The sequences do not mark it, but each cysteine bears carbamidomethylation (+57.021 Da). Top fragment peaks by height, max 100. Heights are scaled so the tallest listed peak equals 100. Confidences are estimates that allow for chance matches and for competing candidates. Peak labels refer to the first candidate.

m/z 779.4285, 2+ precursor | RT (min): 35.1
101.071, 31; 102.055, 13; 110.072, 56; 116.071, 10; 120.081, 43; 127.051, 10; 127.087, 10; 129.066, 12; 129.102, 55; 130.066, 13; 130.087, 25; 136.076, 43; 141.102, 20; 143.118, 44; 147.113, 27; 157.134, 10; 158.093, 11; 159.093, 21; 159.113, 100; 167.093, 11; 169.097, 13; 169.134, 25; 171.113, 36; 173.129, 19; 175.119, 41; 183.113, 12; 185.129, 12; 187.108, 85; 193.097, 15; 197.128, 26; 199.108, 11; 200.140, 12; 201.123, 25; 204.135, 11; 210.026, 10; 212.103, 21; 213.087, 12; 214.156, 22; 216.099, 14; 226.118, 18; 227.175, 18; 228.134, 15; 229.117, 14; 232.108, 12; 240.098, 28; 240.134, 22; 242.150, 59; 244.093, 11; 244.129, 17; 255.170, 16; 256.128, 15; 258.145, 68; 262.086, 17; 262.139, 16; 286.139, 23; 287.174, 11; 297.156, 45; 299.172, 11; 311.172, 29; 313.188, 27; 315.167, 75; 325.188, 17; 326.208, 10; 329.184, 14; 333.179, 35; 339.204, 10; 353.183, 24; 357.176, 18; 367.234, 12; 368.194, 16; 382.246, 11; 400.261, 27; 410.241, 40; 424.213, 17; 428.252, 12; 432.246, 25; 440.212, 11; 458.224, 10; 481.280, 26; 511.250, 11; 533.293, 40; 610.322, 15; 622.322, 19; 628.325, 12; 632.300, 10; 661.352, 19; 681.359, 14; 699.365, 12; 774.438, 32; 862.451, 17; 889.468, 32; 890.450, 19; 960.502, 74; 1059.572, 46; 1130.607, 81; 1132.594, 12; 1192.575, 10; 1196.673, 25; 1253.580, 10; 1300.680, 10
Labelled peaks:
  159.113 a2
  187.108 b2
  1130.607 y11
  315.167 b4
  960.502 y9
  258.145 b3
  242.150 internal-AGI
  129.102 y1-H2O
  1059.572 y10
  297.156 b4-H2O
  410.241 b5-H2O
  533.293 y5
  333.179 y3
  889.468 y8
  774.438 y7
  101.071 imm Q
  311.172 internal-QTV-H2O
  147.113 y1
  313.188 internal-AGIA
  481.280 b6-H2O
  432.246 y4
  130.087 y1-NH3
  286.139 internal-VAD
  240.134 b3-H2O
  661.352 y6
  357.176 internal-DLQ
  244.129 y2-H2O
  262.139 y2
  228.134 internal-VAG
  329.184 internal-QTV
  169.097 b2-H2O
  428.252 b5
  287.174 a4
  458.224 internal-DLQT
Peptide matches:
* SVAGIAVADLQTVADK	very high
Formula: C67H116N18O24; Monoisotopic mass: 1556.8410 Da; Precursor mass error: +0.9 ppm; Share of listed intensity explained: 52%; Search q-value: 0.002; Neutral mass: 1556.842 Da; Peptide ends: one end was not made by the enzyme; Residues whose order the peaks leave open: S1-V2

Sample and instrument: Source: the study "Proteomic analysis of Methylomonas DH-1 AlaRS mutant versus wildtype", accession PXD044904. The sample is from Methylomonas sp. The proteins were cleaved with trypsin. Acquisition details: instrument Q Exactive Plus, fragmentation HCD.